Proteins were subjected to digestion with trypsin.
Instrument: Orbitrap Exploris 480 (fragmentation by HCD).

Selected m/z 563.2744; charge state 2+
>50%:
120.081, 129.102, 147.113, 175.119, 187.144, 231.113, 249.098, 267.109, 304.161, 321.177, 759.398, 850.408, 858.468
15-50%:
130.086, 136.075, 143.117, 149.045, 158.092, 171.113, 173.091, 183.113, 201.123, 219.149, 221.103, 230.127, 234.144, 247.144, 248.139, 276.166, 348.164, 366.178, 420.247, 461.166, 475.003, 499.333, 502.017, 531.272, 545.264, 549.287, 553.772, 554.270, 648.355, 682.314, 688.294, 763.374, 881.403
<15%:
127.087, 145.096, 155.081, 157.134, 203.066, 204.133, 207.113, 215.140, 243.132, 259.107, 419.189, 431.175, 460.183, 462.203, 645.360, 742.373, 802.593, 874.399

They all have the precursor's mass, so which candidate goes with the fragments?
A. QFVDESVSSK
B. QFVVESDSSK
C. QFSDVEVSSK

Option C, QFSDVEVSSK. Matched b and y ions: 5 for A, 4 for B and 8 for C.

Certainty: secure
Marked peaks: y1 (147.113) | y2 (234.144) | y3 (321.177) | y4 (420.247) | y5 (549.287) | y6 (648.355) | y7 (763.374) | y8 (850.408) | y1-H2O (129.102) | y1-NH3 (130.086) | y5-H2O (531.272) | b2-NH3 (259.107) | b4-H2O (460.183) | b4-NH3 (461.166) | b6-H2O (688.294) | b8-H2O (874.399) | a2 (248.139) | parent-H2O^2 (554.270) | int. SDVE (431.175) | imm F (120.081)
Apparently also in the isolation window: EHVNLIDER/2 at m/z 562.79, with y1 (175.119) | b2 (267.109) | y2 (304.161) | b3 (366.178) | y3 (419.189) | y5 (645.360) | y6 (759.398) | y7 (858.468)